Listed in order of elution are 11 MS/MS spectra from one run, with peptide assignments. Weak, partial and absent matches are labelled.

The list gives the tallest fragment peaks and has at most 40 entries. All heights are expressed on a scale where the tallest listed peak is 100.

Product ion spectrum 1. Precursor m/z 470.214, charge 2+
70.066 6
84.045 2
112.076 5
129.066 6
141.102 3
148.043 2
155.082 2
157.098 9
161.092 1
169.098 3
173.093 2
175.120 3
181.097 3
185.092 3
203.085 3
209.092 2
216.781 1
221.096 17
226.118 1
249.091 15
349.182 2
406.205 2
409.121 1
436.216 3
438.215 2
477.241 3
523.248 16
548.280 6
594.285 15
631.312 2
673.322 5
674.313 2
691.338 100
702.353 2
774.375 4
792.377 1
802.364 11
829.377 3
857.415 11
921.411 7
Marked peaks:
691.34  y7
221.10  a2
523.25  y5
249.09  b2
594.29  y6
70.07  imm. P
673.32  y7-H2O
774.38  y8-H2O
436.22  y4
169.10  int PA
141.10  int PA-CO
175.12  y1
185.09  b2-CH4SO
674.31  y7-NH3
438.22  prec-CH4SO++
349.18  y3
Putative IDs:
  M[Oxidation]TPASSSSR, 99%
Molecular formula: C35H62N12O16S
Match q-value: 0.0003
Neutral mass: 938.413 Da

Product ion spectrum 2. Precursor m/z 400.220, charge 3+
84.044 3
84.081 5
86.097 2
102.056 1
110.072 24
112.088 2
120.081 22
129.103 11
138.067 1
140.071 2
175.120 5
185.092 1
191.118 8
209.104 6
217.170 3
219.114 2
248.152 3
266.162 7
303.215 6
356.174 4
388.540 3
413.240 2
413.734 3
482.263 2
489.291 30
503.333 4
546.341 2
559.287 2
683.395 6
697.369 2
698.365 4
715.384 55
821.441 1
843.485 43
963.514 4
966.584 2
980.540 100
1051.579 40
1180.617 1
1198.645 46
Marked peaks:
980.54  y8
715.38  y6
1198.65  prec
843.49  y7
1051.58  y9
489.29  y4
110.07  imm. H
120.08  imm. F
191.12  a2
266.16  int HK
209.10  int AH
84.08  imm. K-NH3
175.12  y1
963.51  y8-NH3
698.37  y6-NH3
356.17  b3
413.73  y7-NH3++
84.04  imm. E-H2O
219.11  b2
112.09  imm. R-NH3
413.24  y7-H2O++
482.26  y8-NH3++
102.06  imm. E
Putative IDs:
  FAHKPEGRTR, 99%
Molecular formula: C52H83N19O14
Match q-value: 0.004
Neutral mass: 1197.638 Da

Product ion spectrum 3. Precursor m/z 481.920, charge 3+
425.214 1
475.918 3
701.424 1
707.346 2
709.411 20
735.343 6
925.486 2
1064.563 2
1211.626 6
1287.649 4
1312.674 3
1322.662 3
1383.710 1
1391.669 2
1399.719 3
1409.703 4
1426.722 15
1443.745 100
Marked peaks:
1443.75  prec
709.41  y5
1211.63  y9-NH3
735.34  b6
1312.67  y10-NH3
475.92  prec-H2O+++
707.35  a6
925.49  y7
1064.56  y8-NH3
425.21  y3
Putative IDs:
  NTFRSEKRYSR, 90%
Molecular formula: C61H98N22O19
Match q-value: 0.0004
Neutral mass: 1442.738 Da

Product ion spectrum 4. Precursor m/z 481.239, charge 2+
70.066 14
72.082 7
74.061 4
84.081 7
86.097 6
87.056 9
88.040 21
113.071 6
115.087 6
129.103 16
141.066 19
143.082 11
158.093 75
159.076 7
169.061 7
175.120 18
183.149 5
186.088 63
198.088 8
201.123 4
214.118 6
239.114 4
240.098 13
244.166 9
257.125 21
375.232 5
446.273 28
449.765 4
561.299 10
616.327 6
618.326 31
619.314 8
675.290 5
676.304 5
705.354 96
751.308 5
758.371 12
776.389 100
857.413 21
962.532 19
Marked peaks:
776.39  y8
705.35  y7
158.09  a2
186.09  b2
618.33  y6
446.27  y4
257.13  b3
88.04  imm. D
141.07  int AS-H2O
175.12  y1
240.10  b3-NH3
143.08  int AA
561.30  y5
87.06  a1
159.08  int AS
72.08  imm. V
169.06  b2-NH3
115.09  int AA-CO
375.23  y3
74.06  imm. T
239.11  b3-H2O
201.12  int TV
Putative IDs:
  NAASGDATVR, 99%
Molecular formula: C37H64N14O16
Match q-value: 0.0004
Neutral mass: 960.463 Da

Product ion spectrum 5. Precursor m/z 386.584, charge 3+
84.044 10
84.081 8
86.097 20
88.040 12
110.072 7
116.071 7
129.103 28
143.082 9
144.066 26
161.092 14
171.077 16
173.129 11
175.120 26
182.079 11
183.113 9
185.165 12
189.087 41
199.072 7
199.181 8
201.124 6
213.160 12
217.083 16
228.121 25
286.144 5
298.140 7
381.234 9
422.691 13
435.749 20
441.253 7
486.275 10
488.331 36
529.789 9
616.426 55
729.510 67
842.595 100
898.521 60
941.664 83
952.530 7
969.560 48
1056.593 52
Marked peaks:
842.60  y7
941.66  y8
729.51  y6
616.43  y5
189.09  a2
488.33  y4
175.12  y1
86.10  imm. L/I
217.08  b2
88.04  a1
213.16  int VL
185.17  int VL-CO
173.13  int TV-CO
183.11  int TV-H2O
84.08  imm. K-NH3
298.14  b3-H2O
199.07  b2-H2O
201.12  int TV
Putative IDs:
  DTVLLKGKKR, 99%
Molecular formula: C51H96N16O14
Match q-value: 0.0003
Neutral mass: 1156.730 Da

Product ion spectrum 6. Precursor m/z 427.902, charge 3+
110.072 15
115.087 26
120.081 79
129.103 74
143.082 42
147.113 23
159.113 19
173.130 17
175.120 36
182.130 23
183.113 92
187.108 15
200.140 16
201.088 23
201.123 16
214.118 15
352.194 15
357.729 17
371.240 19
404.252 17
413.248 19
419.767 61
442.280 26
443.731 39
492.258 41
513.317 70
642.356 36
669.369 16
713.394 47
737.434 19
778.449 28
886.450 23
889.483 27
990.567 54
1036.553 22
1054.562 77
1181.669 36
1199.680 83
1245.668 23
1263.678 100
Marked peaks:
120.08  imm. F
1054.56  y8
129.10  y1-H2O
990.57  y8-CH4SO
778.45  y6
889.48  y7-H2O
147.11  y1
1036.55  y8-H2O
404.25  y3
200.14  a2
352.19  y8+++
Putative IDs:
  QVFEM[Oxidation]KVKEK, 90%
Molecular formula: C57H96N14O17S
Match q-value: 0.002
Neutral mass: 1280.684 Da

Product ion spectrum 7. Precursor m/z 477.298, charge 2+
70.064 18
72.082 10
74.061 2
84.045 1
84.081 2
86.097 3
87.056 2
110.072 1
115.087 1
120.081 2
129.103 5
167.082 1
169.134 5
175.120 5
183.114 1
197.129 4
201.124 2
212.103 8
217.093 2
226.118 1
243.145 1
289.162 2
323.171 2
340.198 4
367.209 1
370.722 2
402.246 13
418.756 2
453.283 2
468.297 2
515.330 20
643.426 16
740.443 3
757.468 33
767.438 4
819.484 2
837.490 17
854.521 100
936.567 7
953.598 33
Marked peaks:
854.52  y7
757.47  y6
515.33  y4
70.06  imm. P
837.49  y7-NH3
643.43  y5
402.25  y3
72.08  imm. V
212.10  int PN
169.13  a2
175.12  y1
340.20  int PNK
197.13  b2
86.10  imm. L/I
740.44  y6-NH3
468.30  prec-H2O++
289.16  y2
84.08  imm. K-NH3
453.28  int PNKI
87.06  imm. N
370.72  y6-NH3++
243.15  int NK
Putative IDs:
  VPNKIINR, 99%
Molecular formula: C42H76N14O11
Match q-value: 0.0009
Neutral mass: 952.581 Da

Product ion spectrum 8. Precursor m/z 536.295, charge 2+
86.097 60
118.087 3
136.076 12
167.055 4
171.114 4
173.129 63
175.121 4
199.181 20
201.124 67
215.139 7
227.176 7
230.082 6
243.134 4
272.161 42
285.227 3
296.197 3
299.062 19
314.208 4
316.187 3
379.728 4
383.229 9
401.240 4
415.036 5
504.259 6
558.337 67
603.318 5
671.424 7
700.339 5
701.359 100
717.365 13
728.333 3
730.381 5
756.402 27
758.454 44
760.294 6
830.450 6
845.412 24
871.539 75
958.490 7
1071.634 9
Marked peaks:
701.36  y7
201.12  b2
173.13  a2
86.10  imm. L/I
272.16  b3
171.11  int AV
175.12  y1
Putative IDs:
  SIAVPGTSSPR, 80%
Neutral mass: 1070.575 Da

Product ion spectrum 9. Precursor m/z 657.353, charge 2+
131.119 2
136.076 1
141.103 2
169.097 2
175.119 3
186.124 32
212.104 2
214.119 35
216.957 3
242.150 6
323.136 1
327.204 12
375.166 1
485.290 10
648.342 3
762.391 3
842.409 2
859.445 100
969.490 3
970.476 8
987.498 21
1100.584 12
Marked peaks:
859.45  y9
214.12  b2
186.12  a2
987.50  y10
327.20  b3
1100.58  y11
970.48  y10-NH3
242.15  int LQ
175.12  y1
648.34  prec-H2O++
762.39  y8
842.41  y9-NH3
Putative IDs:
  NVLQPGAGAIM[Oxidation]AR, 90%
Molecular formula: C55H96N18O17S
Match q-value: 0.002
Neutral mass: 1312.691 Da

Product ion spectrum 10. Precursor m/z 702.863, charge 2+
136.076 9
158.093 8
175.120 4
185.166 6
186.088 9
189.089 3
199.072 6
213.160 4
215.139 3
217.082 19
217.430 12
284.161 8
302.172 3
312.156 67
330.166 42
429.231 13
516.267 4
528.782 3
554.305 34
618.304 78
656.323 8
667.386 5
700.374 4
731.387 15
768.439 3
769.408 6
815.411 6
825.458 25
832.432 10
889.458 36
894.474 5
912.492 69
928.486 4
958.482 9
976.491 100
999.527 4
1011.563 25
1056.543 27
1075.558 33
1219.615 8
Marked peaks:
976.49  y9
618.30  y5
912.49  y9-CH4SO
312.16  b3-H2O
330.17  b3
889.46  y8
554.31  y5-CH4SO
1075.56  y10
1011.56  y10-CH4SO
825.46  y8-CH4SO
217.08  b2
731.39  y6
429.23  b4
832.43  y7
958.48  y9-H2O
656.32  b7-H2O
815.41  y7-NH3
769.41  b8-H2O
185.17  int IV-CO
199.07  b2-H2O
667.39  y6-CH4SO
516.27  b5
213.16  int IV
768.44  y7-CH4SO
215.14  int TI
189.09  a2
302.17  a3
Putative IDs:
  DTIVSGTLPQRM[Oxidation]A, 99%
Molecular formula: C58H101N17O21S
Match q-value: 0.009
Neutral mass: 1403.711 Da
Apparently also in the isolation window: NAYGALDAYYKR/2 at m/z 702.85, with y1 175.12, b2 186.09, y5 700.37, y7 928.49, y8 999.53, y9 1056.54, y10 1219.62

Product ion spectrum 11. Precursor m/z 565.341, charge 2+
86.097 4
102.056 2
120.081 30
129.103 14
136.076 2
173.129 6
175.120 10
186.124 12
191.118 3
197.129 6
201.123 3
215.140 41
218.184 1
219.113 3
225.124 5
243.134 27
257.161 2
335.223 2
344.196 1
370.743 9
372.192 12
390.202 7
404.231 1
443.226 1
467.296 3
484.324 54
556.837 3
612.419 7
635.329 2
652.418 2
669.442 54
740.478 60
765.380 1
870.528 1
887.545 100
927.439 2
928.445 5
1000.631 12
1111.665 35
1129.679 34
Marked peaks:
887.55  y8
740.48  y7
669.44  y6
484.32  y4
215.14  a2
1129.68  prec
120.08  imm. F
243.13  b2
1000.63  y9
186.12  int GK
372.19  b3-H2O
175.12  y1
370.74  y7++
390.20  b3
612.42  y5
197.13  int PV
225.12  b2-H2O
86.10  imm. L/I
191.12  int FA-CO
219.11  int FA
467.30  y4-NH3
335.22  y6++
257.16  int AGK
102.06  a1
652.42  y6-NH3
870.53  y8-NH3
443.23  b4-H2O
404.23  int FAGK
Putative IDs:
  ELFAGKPVLR, 99%
Molecular formula: C53H88N14O13
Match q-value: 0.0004
Neutral mass: 1128.667 Da

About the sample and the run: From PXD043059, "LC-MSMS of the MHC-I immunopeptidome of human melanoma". Organism: Homo sapiens. Protease digestion: not performed. For these measurements the instrument was orbitrap.